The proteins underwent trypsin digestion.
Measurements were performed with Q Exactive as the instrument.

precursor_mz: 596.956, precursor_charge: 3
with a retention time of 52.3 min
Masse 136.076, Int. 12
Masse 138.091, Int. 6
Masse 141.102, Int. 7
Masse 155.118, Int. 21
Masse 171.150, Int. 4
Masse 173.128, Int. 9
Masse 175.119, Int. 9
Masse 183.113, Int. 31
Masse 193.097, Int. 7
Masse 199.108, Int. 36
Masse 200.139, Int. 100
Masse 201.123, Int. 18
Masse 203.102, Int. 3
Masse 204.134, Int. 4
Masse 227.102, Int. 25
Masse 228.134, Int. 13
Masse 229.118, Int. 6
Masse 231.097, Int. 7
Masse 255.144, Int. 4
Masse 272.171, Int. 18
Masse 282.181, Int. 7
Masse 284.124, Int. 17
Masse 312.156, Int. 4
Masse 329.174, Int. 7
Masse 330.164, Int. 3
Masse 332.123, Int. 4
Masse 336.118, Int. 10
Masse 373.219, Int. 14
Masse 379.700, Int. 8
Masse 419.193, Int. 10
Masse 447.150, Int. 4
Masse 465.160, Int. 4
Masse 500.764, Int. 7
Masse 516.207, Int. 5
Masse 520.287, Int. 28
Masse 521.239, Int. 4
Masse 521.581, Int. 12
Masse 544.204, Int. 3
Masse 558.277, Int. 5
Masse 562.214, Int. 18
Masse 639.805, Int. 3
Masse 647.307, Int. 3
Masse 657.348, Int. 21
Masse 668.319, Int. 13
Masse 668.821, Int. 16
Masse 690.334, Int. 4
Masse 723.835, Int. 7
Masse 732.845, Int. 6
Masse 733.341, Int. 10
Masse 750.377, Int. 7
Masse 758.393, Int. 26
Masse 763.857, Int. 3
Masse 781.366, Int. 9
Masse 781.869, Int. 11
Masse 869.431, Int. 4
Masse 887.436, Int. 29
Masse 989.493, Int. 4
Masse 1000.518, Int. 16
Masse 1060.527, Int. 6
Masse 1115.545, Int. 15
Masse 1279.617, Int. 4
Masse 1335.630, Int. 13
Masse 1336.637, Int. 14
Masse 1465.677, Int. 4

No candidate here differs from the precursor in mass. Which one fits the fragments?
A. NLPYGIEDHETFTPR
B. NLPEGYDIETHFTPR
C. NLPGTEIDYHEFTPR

B.

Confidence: 99%
Peaks accounted for: 136.076 Imm-Y | 175.119 y1+ | 199.108 TP internal | 200.139 a2+ | 201.123 DI-CO internal | 203.102 ET-CO internal | 227.102 PE internal | 228.134 b2+ | 229.118 DI internal | 231.097 ET internal | 255.144 y2-NH3+ | 272.171 y2+ | 284.124 PEG internal | 329.174 y5++ | 336.118 GYD internal | 373.219 y3+ | 379.700 y6++ | 465.160 EGYD internal | 500.764 y8++ | 520.287 y4+ | 521.239 y13+++ | 558.277 y9++ | 562.214 PEGYD internal | 639.805 y10++ | 657.348 y5+ | 668.319 y11++ | 668.821 y11++ isotope | 723.835 y12-H2O++ | 732.845 y12++ | 733.341 y12++ isotope | 758.393 y6+ | 781.366 y13++ | 781.869 y13++ isotope | 869.431 y7-H2O+ | 887.436 y7+ | 1000.518 y8+ | 1115.545 y9+ | 1335.630 y11+ | 1336.637 y11+ isotope